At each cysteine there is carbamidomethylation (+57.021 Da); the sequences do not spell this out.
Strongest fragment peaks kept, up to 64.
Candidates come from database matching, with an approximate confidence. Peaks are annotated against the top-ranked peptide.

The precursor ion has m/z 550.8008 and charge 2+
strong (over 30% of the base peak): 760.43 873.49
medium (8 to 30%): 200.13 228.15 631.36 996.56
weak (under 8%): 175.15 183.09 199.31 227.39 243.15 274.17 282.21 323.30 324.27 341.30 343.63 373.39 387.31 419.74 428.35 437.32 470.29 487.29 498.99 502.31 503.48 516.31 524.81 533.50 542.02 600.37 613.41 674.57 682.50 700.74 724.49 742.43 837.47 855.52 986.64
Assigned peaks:
| m/z | ion |
|---|---|
| 175.15 | y1+ +R |
| 387.31 | y3+ +LV |
| 502.31 | y4+ +D |
| 631.36 | y5+ +E |
| 760.43 | y6+ +E |
| 873.49 | y7+ +L |
| 228.15 | b2+ +NL |
| 341.30 | b3+ +L |
| 470.29 | b4+ +E |
| 742.43 | y6-H2O+ |
| 200.13 | a2+ |
| 542.02 | precursor-H2O++ |
| 503.48 | y4+ M+1 |
Top hit: NLLEEDLVR
Confidence: confident, 99%
Alternative assignments: none in contention
Modifications: none
Calculated monoisotopic mass: 1099.5873 Da
Matched intensity: 79%
Backbone bonds with an ion: 6 of 8
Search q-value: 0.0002
Measured neutral mass: 1099.587 Da
Order not fixed by the main ion series: N1-L2, L7-V8

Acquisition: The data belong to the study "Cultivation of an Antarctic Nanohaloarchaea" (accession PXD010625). The sample: run type: fraction series; organism: Candidatus Nanohaloarchaeum antarcticus with Halorubrum lacusprofundi (enrichment co-culture); material: cells (whole cell protein extract); extract: SDS-PAGE gel slice, in-gel trypsin digest; fraction: gel slice 52-95 kDa. Proteins were cut into peptides with trypsin. The measurements were made on Orbitrap Fusion Lumos. Fragments were measured at unit resolution, so match them within 0.5 m/z.